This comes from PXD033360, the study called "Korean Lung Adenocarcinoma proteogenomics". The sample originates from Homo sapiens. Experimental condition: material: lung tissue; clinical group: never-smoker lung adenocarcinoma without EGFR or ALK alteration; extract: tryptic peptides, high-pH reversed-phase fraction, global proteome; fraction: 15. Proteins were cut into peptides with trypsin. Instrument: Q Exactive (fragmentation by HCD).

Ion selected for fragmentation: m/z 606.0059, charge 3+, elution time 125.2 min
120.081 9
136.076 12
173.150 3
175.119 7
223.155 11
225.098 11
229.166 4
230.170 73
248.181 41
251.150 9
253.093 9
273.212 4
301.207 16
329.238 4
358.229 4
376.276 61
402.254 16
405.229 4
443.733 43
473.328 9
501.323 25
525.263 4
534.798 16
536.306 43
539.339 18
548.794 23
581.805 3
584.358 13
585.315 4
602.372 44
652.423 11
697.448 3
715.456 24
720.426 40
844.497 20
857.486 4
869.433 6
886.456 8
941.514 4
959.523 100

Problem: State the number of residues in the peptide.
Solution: Its length is 12 residues.

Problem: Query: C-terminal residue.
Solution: K, lysine.

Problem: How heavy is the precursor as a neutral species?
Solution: A neutral mass of 1814.996 Da follows from (m/z − 1.00728) × 3.

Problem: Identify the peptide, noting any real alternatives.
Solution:
- (tmt)-ATVTLEDHLAC(cam)K(tmt), 99%

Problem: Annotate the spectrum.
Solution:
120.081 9 ?
136.076 12 ?
173.150 3 ?
175.119 7 ?
223.155 11 internal HL-CO
225.098 11 internal DH-CO
229.166 4 ?
230.170 73 cleaved tag
248.181 41 ?
251.150 9 internal HL
253.093 9 internal DH
273.212 4 a1
301.207 16 b1
329.238 4 ?
358.229 4 ?
376.276 61 y1
402.254 16 b2
405.229 4 ?
443.733 43 ?
473.328 9 a3
501.323 25 b3
525.263 4 ?
534.798 16 ?
536.306 43 y2
539.339 18 ?
548.794 23 b8 2+
581.805 3 ?
584.358 13 b4-H2O
585.315 4 ?
602.372 44 b4
652.423 11 ?
697.448 3 b5-H2O
715.456 24 b5
720.426 40 y4
844.497 20 b6
857.486 4 y5
869.433 6 ?
886.456 8 ?
941.514 4 b7-H2O
959.523 100 b7

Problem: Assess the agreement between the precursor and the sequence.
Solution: Expected m/z 606.0061; deviation -0.4 ppm.

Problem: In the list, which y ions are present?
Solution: y1, y2, y4 and y5.